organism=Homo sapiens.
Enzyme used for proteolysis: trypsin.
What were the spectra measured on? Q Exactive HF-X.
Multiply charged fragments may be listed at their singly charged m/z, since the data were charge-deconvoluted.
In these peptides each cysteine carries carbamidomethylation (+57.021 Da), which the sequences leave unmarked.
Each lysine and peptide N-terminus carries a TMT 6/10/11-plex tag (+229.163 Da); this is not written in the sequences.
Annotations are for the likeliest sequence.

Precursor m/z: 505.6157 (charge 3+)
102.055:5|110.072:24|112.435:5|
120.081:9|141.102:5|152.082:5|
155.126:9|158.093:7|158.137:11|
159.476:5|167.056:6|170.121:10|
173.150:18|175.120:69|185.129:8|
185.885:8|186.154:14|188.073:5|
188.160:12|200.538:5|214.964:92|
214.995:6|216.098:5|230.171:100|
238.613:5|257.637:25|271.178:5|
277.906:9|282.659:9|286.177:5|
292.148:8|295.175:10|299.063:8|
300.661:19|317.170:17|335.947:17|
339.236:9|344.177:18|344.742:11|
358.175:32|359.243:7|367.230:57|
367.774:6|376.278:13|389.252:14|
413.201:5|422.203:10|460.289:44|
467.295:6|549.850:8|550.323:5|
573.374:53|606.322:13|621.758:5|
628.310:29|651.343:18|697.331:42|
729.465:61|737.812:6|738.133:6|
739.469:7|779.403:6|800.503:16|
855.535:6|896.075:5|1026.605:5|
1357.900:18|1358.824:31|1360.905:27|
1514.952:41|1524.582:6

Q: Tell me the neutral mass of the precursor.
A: (m/z − 1.00728) × 3 = 1513.825 Da.

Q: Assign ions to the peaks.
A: immonium H 110.072; y1-NH3 158.093; y1 175.120; internal-LA 185.129; internal-SAG 216.098; cleaved tag 230.171; b2^2 257.637; y2-NH3 271.178; internal-LAT 286.177; a1 339.236; b4^2 358.175; b1 367.230; y3 389.252; b6-H2O^2 413.201; b6^2 422.203; y4 460.289; y5 573.374; b3 628.310; b4-CH4SO 651.343; b4-H2O 697.331; y7 729.465; b6-CH4SO 779.403; y8 800.503

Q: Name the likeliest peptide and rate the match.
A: HM[Oxidation]NSAGVLATLR
Chance of being right: 99%

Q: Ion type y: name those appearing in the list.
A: y1, y3, y4, y5, y7 and y8.

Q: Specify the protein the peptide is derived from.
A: 3'(2'),5'-bisphosphate nucleotidase 1 (BPNT1, O95861), residues 278 to 289.

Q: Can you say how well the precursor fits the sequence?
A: The calculated m/z comes out at 505.6152, for an error of +1.0 ppm.

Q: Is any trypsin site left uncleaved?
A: Missed cleavages: none.